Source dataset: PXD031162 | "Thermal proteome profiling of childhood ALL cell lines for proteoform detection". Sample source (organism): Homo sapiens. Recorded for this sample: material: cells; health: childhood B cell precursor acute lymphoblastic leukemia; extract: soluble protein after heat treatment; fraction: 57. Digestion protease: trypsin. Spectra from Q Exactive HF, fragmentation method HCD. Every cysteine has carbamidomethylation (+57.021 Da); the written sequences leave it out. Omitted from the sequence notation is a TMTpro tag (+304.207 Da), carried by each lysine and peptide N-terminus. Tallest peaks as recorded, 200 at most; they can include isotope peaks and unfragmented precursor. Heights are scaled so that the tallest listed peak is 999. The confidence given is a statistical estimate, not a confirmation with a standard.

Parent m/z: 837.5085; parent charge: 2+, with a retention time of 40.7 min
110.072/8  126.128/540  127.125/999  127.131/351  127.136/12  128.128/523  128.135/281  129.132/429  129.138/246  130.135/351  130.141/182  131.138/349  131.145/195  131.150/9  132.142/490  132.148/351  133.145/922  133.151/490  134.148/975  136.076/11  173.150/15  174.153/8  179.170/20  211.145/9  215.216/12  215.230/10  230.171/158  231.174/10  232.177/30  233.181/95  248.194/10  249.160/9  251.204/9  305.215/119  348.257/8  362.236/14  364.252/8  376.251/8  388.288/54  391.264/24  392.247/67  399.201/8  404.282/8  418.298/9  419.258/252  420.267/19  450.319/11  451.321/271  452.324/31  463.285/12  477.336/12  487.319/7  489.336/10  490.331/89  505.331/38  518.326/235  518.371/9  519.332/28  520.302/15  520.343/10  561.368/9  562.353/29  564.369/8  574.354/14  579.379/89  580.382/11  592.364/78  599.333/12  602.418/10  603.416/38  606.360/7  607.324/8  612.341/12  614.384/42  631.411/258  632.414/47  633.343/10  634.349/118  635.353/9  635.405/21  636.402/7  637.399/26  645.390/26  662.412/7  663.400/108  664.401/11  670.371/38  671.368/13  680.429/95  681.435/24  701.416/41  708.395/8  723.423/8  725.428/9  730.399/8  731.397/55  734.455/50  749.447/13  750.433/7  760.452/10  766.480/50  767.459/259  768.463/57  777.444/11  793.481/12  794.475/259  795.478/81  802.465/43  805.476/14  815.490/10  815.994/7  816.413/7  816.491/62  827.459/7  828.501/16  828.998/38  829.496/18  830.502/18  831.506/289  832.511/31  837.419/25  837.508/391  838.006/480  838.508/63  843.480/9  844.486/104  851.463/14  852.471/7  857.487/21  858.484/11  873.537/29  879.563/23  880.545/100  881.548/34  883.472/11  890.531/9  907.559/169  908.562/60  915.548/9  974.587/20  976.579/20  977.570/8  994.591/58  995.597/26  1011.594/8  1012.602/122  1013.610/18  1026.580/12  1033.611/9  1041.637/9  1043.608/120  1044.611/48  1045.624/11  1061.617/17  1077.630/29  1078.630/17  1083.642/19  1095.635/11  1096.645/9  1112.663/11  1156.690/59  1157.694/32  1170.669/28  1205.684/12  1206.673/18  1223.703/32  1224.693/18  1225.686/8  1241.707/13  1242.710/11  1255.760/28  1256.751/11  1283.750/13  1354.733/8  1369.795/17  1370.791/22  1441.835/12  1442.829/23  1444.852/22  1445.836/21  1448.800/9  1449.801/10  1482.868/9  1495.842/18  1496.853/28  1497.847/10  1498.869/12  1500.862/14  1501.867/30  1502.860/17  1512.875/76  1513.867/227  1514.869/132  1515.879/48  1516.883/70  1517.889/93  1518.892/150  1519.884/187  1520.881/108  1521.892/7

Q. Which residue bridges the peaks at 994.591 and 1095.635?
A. Measured gap 101.044 versus residue mass 101.048: a match to threonine (T).

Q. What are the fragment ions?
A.
451.321: y1
579.379: y2
680.429: y3
767.459: y4
880.545: y5
1043.608: y6
1156.690: y7
1255.760: y8
419.258: b1
518.326: b2
631.411: b3
794.475: b4
907.559: b5
994.591: b6
1095.635: b7
1223.703: b8
561.368: y2-18
562.353: y2-17
662.412: y3-18
663.400: y3-17
749.447: y4-18
750.433: y4-17
1026.580: y6-17
614.384: b3-17
777.444: b4-17
890.531: b5-17
976.579: b6-18
977.570: b6-17
1077.630: b7-18
1205.684: b8-18
1206.673: b8-17
391.264: a1
490.331: a2
603.416: a3
766.480: a4
879.563: a5
828.501: p-18(2+)
828.998: p-17(2+)
837.508: p(2+)
136.076: immonium Y
305.215: whole tag
126.128: tag reporter
127.125: tag reporter
127.131: tag reporter
127.136: tag reporter
128.128: tag reporter
128.135: tag reporter
129.132: tag reporter
129.138: tag reporter
130.135: tag reporter
130.141: tag reporter
131.138: tag reporter
131.145: tag reporter
131.150: tag reporter
132.142: tag reporter
132.148: tag reporter
133.145: tag reporter
133.151: tag reporter
134.148: tag reporter
452.324: y1+i
519.332: b2+i
580.382: y2+i
632.414: b3+i
664.401: y3-17+i
681.435: y3+i
768.463: y4+i
795.478: b4+i
829.496: p-17(2+)+i
838.006: p(2+)+i
838.508: p(2+)+2i
881.548: y5+i
908.562: b5+i
995.597: b6+i
1044.611: y6+i
1045.624: y6+2i
1078.630: b7-18+i
1096.645: b7+i
1157.694: y7+i

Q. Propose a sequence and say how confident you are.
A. NVLYISTQK
Estimated confidence: 99%
Alternative assignments: none in contention

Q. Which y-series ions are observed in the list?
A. y1, y2, y3, y4, y5, y6, y7 and y8.